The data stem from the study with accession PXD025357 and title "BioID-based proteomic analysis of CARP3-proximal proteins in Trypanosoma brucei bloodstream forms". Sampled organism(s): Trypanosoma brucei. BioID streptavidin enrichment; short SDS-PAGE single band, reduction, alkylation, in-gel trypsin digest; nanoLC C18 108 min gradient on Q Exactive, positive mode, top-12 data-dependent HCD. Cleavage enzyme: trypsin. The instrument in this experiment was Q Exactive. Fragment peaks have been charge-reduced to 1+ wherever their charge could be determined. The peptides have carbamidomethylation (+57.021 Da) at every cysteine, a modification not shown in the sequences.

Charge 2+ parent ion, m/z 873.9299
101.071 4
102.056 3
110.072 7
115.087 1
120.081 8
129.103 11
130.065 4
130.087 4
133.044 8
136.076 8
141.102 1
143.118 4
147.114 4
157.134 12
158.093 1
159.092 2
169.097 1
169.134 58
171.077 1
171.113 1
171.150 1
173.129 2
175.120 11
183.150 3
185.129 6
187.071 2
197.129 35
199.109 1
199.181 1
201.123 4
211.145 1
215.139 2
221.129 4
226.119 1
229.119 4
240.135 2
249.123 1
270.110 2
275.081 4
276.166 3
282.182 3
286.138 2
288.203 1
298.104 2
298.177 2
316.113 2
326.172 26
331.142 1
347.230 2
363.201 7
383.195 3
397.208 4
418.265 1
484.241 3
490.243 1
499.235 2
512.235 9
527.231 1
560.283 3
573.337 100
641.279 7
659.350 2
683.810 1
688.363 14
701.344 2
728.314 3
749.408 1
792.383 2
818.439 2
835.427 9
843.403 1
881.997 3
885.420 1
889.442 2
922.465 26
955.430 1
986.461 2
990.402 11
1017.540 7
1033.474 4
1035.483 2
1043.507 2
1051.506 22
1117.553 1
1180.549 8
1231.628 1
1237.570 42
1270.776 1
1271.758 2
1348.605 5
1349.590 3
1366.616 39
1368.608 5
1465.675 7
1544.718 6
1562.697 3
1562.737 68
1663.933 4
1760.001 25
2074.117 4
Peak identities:
  175.12 y1
  276.17 y2
  363.20 y3
  573.34 y5
  688.36 y6
  835.43 y7
  922.47 y8
  1051.51 y9
  1180.55 y10
  1237.57 y11
  1366.62 y12
  683.81 y12^2
  1465.68 y13
  1562.74 y14
  185.13 b2
  282.18 b3
  158.09 y1-17
  1348.61 y12-18
  1349.59 y12-17
  1544.72 y14-18
  157.13 a2
  169.13 internal-PV-28
  173.13 internal-LS-28
  183.15 internal-IP-28
  187.07 internal-EG
  197.13 internal-PV
  201.12 internal-LS
  211.15 internal-IP
  229.12 internal-VE
  286.14 internal-VEG
  298.10 internal-EGE-18
  298.18 internal-PLS
  316.11 internal-EGE
  326.17 internal-PVE
  383.20 internal-PVEG
  512.24 internal-PVEGE
  641.28 internal-PVEGEE
  102.06 imm E
  120.08 imm F
Assignment: AIPVEGEESFDPLSTR
Conf.: almost certain, 99%
Monoisotopic mass: 1745.8472 Da; Explained intensity: 74%; Bonds covered: 13 of 15; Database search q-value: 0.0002; Protein's organism: Trypanosoma brucei; Order not fixed by the main ion series: A1-I2, P12-L13